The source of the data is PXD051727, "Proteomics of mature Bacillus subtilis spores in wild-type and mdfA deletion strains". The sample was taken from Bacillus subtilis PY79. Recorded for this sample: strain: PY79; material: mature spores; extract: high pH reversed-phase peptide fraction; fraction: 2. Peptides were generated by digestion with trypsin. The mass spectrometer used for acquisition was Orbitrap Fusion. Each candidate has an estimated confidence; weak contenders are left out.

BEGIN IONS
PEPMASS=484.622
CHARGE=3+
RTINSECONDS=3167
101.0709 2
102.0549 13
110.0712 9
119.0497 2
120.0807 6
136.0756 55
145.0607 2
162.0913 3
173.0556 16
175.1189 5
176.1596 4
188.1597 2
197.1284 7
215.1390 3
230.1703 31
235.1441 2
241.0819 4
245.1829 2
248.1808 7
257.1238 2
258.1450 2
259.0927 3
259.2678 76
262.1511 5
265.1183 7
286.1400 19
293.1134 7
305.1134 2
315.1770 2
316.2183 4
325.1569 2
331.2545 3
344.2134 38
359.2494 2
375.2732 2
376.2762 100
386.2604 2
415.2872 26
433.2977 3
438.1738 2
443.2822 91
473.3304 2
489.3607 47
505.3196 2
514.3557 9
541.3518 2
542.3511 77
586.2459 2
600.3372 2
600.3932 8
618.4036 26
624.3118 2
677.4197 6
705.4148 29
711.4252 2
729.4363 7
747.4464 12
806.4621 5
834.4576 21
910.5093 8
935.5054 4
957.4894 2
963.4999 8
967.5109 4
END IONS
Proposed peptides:
#1 [TMT6plex]-NVVYEEIK[TMT6plex] (0.99)
Modifications: a TMT 6/10/11-plex tag on the N-terminus and a TMT 6/10/11-plex tag on K8 | Matched intensity: 75% | Protein: Uncharacterized zinc protease YmxG (ymxG, Q04805) | Position in protein: 121-128 | Precursor neutral mass: 1450.844 Da
Explained peaks: {"y1": 376.28, "y2": 489.36, "y2^2+": 245.18, "y3": 618.40, "y4": 747.45, "y5": 910.51, "b1": 344.21, "b2": 443.28, "b3": 542.35, "b4": 705.41, "b5": 834.46, "b6": 963.50, "y1-NH3": 359.25, "y3-H2O": 600.39, "y4-H2O": 729.44, "a1": 316.22, "a2": 415.29, "a3": 514.36, "a4": 677.42, "a5": 806.46, "a6": 935.51, "int. EE-H2O": 241.08, "int. EE": 259.09, "int. YE-CO": 265.12, "int. YE": 293.11, "E immonium": 102.05, "Y immonium": 136.08, "whole tag": 230.17}